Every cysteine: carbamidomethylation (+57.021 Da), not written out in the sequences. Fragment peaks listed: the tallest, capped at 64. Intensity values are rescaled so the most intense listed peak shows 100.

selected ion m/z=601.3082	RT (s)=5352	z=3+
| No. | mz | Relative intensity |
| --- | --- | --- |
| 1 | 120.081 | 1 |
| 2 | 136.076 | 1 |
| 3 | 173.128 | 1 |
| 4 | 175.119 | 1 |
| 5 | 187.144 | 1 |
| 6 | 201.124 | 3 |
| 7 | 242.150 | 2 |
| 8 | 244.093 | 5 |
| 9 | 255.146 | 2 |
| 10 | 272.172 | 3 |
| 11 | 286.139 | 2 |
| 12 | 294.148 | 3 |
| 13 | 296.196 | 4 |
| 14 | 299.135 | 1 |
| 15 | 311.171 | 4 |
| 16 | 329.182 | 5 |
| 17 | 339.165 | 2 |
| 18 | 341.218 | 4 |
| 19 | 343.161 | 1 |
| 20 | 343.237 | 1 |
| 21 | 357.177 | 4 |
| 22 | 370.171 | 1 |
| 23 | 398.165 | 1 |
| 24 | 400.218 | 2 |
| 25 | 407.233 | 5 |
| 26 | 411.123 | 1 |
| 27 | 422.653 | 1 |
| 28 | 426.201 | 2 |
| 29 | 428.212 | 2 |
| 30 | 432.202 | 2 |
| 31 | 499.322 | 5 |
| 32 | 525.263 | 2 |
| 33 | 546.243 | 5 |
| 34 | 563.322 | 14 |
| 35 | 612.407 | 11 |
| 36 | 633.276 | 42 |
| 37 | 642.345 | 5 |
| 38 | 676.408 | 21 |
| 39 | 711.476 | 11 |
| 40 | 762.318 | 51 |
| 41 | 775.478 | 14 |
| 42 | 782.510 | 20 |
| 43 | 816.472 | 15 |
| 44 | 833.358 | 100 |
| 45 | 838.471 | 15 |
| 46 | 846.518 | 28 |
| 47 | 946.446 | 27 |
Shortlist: {"LSIVNDLTIAESNCPR": "high"}
Formula: C75H128N22O27S
Intensity explained: 58%
Bonds covered: 10 of 15
Precursor neutral mass: 1800.903 Da
Specificity: one end was not made by the enzyme
Order not fixed by the main ion series: L1-S2, I3-D6, L7-T8
Annotated peaks: 173.128 = a2; 175.119 = y1; 201.124 = b2; 255.146 = y2-17; 272.172 = y2; 296.196 = b3-18; 343.161 = internal-NDL; 432.202 = y3; 546.243 = y4; 633.276 = y5; 642.345 = b6; 762.318 = y6; 833.358 = y7; 838.471 = b8-18; 946.446 = y8

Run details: This sample is of Homo sapiens origin. Protein cleavage by trypsin. Instrument of acquisition: Q Exactive.